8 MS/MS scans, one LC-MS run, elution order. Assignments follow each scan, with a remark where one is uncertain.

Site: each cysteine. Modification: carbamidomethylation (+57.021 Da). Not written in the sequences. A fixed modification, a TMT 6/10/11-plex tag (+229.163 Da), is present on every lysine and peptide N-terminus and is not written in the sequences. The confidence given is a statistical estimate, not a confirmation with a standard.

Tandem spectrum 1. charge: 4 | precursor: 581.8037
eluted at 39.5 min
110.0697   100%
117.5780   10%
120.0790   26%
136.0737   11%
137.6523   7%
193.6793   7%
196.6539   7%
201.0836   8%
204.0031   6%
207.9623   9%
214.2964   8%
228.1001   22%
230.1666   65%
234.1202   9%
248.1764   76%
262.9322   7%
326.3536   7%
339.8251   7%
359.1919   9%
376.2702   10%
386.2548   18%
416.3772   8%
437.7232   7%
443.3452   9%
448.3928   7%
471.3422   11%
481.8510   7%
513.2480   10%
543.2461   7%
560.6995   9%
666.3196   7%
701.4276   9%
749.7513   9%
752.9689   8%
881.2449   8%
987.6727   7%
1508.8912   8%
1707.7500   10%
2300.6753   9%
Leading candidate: unknown
Observed mass: 2323.186 Da

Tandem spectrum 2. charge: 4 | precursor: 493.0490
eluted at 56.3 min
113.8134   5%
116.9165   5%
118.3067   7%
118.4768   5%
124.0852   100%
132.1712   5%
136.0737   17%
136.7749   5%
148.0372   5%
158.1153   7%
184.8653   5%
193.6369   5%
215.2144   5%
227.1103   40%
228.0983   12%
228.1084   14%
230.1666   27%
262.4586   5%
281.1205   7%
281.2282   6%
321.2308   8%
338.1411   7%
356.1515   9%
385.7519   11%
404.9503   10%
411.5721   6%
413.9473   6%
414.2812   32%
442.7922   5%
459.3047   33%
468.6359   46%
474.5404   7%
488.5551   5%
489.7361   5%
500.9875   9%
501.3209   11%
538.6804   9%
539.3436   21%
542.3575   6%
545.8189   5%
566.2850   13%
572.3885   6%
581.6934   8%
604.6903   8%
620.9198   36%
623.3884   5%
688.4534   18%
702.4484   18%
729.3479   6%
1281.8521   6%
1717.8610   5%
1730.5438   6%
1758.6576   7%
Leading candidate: no reliable match
Observed mass: 1968.167 Da

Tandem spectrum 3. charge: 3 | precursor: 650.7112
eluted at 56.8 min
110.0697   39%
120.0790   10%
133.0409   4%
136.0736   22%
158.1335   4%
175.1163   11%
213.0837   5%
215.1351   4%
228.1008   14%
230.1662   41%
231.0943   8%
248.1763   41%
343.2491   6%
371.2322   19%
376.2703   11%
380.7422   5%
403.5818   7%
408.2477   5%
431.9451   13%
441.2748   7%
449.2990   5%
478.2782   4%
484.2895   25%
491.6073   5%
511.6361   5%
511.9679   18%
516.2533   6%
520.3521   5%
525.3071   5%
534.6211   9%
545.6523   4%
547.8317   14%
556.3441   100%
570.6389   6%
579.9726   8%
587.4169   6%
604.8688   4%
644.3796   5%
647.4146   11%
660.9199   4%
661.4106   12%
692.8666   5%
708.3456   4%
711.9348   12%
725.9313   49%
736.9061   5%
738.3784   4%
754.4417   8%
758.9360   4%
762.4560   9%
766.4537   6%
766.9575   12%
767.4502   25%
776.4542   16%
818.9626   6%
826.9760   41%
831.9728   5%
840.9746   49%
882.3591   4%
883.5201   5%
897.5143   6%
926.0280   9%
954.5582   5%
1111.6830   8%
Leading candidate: unidentified
Observed mass: 1949.112 Da

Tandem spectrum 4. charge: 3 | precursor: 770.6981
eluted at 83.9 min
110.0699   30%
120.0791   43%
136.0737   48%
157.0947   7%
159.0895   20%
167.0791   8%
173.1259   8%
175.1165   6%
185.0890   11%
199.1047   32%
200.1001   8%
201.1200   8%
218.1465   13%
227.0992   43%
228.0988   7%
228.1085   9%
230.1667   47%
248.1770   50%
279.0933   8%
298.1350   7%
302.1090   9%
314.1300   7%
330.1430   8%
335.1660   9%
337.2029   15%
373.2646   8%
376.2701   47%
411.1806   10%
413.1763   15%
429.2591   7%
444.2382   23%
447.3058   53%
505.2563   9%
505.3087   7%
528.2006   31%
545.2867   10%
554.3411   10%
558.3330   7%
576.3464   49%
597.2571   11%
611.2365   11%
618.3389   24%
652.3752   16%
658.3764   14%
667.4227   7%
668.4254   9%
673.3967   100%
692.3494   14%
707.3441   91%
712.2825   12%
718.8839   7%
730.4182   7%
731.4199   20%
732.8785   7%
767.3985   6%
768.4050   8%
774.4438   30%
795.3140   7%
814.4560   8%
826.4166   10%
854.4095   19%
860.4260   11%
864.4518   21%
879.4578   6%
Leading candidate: unassigned
Observed mass: 2309.072 Da

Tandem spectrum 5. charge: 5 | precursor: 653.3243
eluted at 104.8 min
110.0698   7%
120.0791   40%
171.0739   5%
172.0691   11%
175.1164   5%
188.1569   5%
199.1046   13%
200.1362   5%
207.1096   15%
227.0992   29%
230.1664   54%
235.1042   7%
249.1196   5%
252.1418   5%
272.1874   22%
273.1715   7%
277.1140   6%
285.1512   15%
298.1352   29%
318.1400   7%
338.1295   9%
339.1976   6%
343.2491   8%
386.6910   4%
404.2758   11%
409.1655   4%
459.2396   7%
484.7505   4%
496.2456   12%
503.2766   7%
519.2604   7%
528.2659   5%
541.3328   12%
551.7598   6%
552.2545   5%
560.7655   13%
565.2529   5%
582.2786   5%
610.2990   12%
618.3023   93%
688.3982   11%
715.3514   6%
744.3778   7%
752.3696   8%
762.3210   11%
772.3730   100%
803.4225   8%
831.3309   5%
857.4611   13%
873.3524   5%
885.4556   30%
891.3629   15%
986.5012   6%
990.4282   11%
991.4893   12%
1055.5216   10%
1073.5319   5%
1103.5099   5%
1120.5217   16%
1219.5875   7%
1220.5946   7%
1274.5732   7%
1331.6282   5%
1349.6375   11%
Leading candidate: no reliable match
Observed mass: 3261.585 Da

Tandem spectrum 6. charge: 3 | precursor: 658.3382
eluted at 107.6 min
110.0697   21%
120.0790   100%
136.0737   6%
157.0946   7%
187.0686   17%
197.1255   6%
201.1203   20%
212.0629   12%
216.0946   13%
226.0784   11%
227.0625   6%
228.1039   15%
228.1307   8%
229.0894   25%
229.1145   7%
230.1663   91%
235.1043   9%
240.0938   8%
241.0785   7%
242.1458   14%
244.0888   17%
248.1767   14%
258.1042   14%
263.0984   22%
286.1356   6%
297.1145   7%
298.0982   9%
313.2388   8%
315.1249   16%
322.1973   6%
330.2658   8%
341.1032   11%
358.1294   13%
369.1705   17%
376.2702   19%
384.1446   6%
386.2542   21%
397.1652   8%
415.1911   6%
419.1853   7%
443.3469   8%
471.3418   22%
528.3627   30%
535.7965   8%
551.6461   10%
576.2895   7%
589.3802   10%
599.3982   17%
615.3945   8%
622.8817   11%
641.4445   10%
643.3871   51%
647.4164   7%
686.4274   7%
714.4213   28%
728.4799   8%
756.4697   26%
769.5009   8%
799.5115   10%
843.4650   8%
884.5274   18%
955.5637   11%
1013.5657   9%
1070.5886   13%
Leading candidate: unidentified
Observed mass: 1971.993 Da

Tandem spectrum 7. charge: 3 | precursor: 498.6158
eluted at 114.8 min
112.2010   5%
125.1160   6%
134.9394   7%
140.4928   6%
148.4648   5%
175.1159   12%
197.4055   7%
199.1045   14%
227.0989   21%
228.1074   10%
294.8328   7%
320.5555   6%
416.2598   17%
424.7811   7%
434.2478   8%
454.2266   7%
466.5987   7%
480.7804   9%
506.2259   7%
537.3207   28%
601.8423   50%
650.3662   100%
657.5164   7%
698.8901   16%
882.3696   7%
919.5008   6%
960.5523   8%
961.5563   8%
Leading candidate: no reliable match
Observed mass: 1492.826 Da

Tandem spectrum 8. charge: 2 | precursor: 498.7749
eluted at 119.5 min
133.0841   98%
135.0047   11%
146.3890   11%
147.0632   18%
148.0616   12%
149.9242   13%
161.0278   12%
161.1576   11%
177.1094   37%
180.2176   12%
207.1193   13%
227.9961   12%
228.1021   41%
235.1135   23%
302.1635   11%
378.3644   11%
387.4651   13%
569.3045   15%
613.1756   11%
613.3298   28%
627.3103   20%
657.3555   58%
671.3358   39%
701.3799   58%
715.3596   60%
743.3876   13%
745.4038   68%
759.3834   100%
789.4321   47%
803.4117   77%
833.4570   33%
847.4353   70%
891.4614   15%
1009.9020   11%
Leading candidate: unknown
Observed mass: 995.535 Da

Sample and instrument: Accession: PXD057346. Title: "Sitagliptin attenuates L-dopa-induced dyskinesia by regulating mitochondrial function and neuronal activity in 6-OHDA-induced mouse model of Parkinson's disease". Organism: Mus musculus. The study tests whether sitagliptin, an antidiabetic drug, reduces L-dopa-induced dyskinesia in a mouse model of Parkinson's disease made by unilateral 6-OHDA lesion. Lesioned mice received L-dopa with vehicle or with sitagliptin for 11 days, and striatal proteomes were compared by TMT 11-plex labelling with high-pH fractionation. Experimental condition: run type: fraction series; material: striatum; mixed conditions: vehicle + L-dopa and sitagliptin + L-dopa; fraction: fraction 07. The proteins had been digested by trypsin. Spectra were acquired by HCD fragmentation; the instrument was Orbitrap Exploris 240.